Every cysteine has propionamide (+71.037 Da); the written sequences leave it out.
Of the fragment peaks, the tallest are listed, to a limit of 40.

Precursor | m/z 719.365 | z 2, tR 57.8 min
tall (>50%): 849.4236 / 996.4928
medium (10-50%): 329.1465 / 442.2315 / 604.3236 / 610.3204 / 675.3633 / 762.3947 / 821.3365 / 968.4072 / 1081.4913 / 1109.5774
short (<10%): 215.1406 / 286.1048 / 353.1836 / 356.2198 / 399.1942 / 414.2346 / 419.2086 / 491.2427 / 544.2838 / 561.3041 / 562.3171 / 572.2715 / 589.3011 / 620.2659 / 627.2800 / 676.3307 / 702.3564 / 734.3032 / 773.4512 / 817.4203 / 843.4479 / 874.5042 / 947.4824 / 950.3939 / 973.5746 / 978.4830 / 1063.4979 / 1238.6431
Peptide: AEQLFSSALCAAR
Confidence: 0.99
Lower-ranked matches: -
Intensity explained: 66%
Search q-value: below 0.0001
Taxon: Homo sapiens
Residues whose order the peaks leave open: A1-Q3, C10-R13
Peak labels:
849.4236	y(8)
996.4928	y(9)
762.3947	y(7)
1109.5774	y(10)
329.1465	b(3)
604.3236	y(5)
675.3633	y(6)
610.3204	y(11)-H2O 2+
442.2315	b(4)
414.2346	a(4)
947.4824	b(9)
561.3041	a(5)
978.4830	y(9)-H2O
589.3011	b(5)
676.3307	b(6)
491.2427	y(4)
572.2715	b(5)-NH3

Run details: The origin of the sample is Homo sapiens. Sample details: material: cerebral cortex; clinical group: Alzheimer disease; extract: sarkosyl-insoluble fraction. The digestion used trypsin. Measured on timsTOF Pro.